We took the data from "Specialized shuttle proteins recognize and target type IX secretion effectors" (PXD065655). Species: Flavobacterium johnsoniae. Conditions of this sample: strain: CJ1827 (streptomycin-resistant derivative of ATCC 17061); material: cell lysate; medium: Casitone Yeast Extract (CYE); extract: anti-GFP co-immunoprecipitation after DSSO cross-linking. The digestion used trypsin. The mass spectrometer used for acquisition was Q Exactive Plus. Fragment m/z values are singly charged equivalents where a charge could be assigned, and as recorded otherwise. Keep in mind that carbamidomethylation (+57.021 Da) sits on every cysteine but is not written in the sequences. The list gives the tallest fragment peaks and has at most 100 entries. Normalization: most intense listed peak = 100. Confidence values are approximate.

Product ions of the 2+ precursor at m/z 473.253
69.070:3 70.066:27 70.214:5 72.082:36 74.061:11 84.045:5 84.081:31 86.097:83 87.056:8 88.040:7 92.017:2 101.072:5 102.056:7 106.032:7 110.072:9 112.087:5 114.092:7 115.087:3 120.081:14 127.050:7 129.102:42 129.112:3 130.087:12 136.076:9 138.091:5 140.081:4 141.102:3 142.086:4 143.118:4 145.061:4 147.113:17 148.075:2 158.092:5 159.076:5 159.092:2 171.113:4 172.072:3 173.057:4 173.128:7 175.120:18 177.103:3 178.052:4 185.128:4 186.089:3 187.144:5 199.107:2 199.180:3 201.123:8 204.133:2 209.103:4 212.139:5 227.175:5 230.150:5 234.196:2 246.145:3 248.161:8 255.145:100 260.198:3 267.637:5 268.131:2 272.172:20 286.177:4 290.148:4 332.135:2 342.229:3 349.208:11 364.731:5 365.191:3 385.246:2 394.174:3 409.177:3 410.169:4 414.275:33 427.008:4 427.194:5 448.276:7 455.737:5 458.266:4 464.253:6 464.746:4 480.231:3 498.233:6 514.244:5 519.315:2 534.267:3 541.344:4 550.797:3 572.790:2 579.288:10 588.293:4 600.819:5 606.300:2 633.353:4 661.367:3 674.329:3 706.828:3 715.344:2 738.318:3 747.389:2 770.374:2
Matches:
#1 [Formyl]-LGNNAVTTK: 75%
#2 something unlisted: 25%
Precursor neutral mass: 944.491 Da
Assignments:
ion	m/z
y1 +K	147.113
y2 +T	248.161
y3 +T	349.208
y4 +V	448.276
y5 +A	519.315
y6 +N	633.353
b1 +[Formyl]-L	142.086
b2 +G	199.107
b4 +NN	427.194
b5 +A	498.233
y1-H2O	129.102
y1-NH3	130.087
y2-H2O	230.150
b4-NH3	410.169
b6-H2O	579.288
a1	114.092
a2	171.113
p-H2O^2	464.253
imm V	72.082
imm T	74.061
imm K-NH3	84.081
imm L/I	86.097
imm N	87.056